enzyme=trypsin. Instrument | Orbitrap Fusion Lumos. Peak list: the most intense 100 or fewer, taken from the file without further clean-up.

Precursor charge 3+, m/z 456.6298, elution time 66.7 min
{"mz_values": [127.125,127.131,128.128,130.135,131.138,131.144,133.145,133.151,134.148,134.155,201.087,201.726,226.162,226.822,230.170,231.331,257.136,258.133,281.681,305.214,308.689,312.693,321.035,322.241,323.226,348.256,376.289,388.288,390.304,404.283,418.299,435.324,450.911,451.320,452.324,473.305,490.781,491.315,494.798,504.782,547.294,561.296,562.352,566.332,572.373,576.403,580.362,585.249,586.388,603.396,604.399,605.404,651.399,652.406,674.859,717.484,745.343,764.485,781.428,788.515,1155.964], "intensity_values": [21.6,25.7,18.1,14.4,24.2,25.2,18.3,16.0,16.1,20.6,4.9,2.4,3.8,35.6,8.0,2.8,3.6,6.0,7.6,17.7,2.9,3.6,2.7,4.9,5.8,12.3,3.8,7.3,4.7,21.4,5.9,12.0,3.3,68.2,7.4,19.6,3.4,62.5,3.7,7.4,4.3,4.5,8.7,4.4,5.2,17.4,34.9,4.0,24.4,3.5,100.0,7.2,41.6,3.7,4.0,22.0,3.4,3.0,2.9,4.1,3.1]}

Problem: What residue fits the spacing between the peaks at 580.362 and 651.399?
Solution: Delta = 71.037; match: alanine (A) (residue mass 71.037).

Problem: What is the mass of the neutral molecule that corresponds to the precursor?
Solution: The value is 1366.868 Da, the product of (m/z − 1.00728) and 3.

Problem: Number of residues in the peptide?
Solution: Residue count: 7.

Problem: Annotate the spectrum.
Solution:
604.40 → b3
451.32 → y1
491.32 → b2
651.40 → y3
580.36 → y2
127.13 → tag reporter
131.14 → tag reporter
586.39 → b3-H2O
131.14 → tag reporter
717.48 → b4
127.13 → tag reporter
404.28 → b1
134.16 → tag reporter
473.31 → b2-H2O
133.15 → tag reporter
128.13 → tag reporter
305.21 → intact tag
576.40 → a3
134.15 → tag reporter
133.15 → tag reporter
130.14 → tag reporter
562.35 → y2-H2O
281.68 → y2-H2O(2+)
452.32 → y1 13C
605.40 → b3 13C
201.09 → internal AE
788.52 → b5
226.16 → y1(2+)
376.29 → a1
652.41 → y3 13C
764.49 → y4

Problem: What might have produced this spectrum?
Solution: [TMTpro]-VSLIAEK[TMTpro] - 99%

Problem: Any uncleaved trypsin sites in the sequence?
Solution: Count: 0.